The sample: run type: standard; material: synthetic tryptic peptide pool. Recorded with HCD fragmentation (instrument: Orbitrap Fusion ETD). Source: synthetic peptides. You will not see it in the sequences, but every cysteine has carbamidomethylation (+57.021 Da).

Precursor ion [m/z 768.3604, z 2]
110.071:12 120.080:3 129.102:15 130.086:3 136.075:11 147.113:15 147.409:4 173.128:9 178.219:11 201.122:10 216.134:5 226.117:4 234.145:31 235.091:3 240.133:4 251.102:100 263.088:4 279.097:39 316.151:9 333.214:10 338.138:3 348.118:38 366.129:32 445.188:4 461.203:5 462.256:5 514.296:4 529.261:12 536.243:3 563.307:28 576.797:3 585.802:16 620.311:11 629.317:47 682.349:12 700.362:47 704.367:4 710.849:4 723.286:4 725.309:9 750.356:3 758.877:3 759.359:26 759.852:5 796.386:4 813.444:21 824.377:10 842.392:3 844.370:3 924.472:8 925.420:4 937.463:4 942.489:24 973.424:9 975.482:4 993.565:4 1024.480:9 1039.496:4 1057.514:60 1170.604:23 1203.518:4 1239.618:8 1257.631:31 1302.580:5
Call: DYSLDEIHTEVSK
Estimated confidence: 0.90
Could also be: none close
Molecular formula: C66H102N16O26; Mass error: -5.8 ppm; Explained intensity: 88%; Bonds covered: 12 of 12; Neutral mass: 1534.706 Da; Termini: one end was not made by the enzyme
Peaks accounted for: [(251.10, "a2"), (1057.51, "y9"), (629.32, "y11 2+"), (700.36, "y6"), (279.10, "b2"), (348.12, "b3-H2O"), (366.13, "b3"), (234.15, "y2"), (1257.63, "y11"), (563.31, "y5"), (759.36, "parent-H2O 2+"), (942.49, "y8"), (1170.60, "y10"), (813.44, "y7"), (585.80, "y10 2+"), (147.11, "y1"), (129.10, "y1-H2O"), (110.07, "immonium H"), (682.35, "y6-H2O"), (529.26, "y9 2+"), (136.08, "immonium Y"), (620.31, "y11-H2O 2+"), (333.21, "y3"), (201.12, "internal-SL"), (173.13, "internal-SL-CO"), (316.15, "internal-SLD"), (973.42, "b8"), (924.47, "y8-H2O"), (1239.62, "y11-H2O"), (462.26, "y4"), (216.13, "y2-H2O"), (1302.58, "b11"), (759.85, "parent-NH3 2+"), (461.20, "b4-H2O"), (723.29, "b6"), (1203.52, "b10"), (1039.50, "y9-H2O"), (445.19, "internal-SLDE"), (710.85, "y12 2+"), (576.80, "y10-H2O 2+"), (338.14, "a3"), (130.09, "y1-NH3")]